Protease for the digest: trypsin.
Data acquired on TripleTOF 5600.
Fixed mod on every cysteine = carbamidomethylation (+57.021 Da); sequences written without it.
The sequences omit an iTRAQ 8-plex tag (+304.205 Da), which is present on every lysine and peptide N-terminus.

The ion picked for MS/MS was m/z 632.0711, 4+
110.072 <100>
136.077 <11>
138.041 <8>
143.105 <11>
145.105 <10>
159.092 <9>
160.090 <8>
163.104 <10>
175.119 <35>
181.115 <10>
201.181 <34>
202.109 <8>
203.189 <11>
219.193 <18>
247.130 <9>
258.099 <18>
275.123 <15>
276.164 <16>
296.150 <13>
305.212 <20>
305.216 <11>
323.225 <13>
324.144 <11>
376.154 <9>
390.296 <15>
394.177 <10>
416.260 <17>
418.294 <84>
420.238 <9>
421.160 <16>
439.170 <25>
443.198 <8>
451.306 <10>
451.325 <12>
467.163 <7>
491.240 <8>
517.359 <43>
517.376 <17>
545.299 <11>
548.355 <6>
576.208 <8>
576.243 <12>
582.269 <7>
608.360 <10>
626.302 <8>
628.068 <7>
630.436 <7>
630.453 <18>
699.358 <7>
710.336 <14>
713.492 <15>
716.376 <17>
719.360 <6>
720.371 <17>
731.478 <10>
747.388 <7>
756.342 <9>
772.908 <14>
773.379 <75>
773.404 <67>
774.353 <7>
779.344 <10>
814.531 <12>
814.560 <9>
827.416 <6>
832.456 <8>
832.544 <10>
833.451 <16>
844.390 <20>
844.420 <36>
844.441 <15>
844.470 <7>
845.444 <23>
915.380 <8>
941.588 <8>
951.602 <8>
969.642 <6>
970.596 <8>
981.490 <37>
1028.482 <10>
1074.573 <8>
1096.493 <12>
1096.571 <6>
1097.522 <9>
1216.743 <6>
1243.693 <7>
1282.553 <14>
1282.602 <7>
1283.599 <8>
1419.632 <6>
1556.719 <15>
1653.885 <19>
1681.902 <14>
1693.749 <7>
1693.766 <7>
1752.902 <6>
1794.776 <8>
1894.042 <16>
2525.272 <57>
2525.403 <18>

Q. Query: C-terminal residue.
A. Arginine, symbol R.

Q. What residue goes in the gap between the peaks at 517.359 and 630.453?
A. The gap comes to 113.094. The residue that fits is leucine or isoleucine (L/I), residue mass 113.084.

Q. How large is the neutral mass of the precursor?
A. Mass (neutral) 2524.255 Da, computed as (m/z − 1.00728) × 4.

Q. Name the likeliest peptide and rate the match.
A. LVLTTHHHWDHAGGNEQIR (prob. 99%)

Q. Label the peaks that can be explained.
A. y1 = 175.119, y3 = 416.260, y4 = 545.299, y6 = 716.376, y7 = 773.379, y8 = 844.420, y9 = 981.490, y9^2 = 491.240, y10 = 1096.493, y11 = 1282.602, y12 = 1419.632, y12^2 = 710.336, y13 = 1556.719, y14 = 1693.766, b1 = 418.294, b2 = 517.359, b3 = 630.453, b5 = 832.544, b10^2 = 772.908, b11 = 1681.902, b12 = 1752.902, y8-NH3 = 827.416, b4-H2O = 713.492, b5-H2O = 814.531, b6-H2O = 951.602, b11-H2O^2 = 832.456, a1 = 390.296, a11 = 1653.885, internal HH-CO = 247.130, internal HH = 275.123, internal HW-CO = 296.150, internal HW = 324.144, internal HWD = 439.170, Imm-H = 110.072, Imm-W = 159.092, whole tag = 305.212, y11 isotope = 1283.599